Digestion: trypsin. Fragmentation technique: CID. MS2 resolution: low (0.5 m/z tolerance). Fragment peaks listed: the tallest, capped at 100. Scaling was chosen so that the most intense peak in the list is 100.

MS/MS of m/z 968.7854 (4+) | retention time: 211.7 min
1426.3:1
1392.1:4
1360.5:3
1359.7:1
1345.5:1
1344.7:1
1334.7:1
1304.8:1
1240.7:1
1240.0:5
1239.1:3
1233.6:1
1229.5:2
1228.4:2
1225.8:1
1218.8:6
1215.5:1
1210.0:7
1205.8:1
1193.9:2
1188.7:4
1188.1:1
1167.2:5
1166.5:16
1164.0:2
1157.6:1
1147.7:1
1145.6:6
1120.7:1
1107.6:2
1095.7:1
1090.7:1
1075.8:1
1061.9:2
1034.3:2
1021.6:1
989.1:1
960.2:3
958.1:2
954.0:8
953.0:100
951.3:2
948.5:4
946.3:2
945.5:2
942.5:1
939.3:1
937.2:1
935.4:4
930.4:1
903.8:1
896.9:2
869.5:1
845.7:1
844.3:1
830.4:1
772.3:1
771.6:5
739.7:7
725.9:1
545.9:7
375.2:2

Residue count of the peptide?
The peptide is 28 residues long.

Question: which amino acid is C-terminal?
The residue is arginine (R).

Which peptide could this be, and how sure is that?
(+229.16)-M(+15.99)ANQFALYK(+229.16)PVTDLFLQLVDSGK(+229.16)VDEAR (0.99)

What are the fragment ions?
y19^2+ or b8-H2O 1166.5; y8^2+ 545.9; b9^2+ 771.6; b20^2+ 1392.1; y9-NH3 1188.7; y15^2+ 960.2; y20^3+ 896.9; b15^2+ 1107.6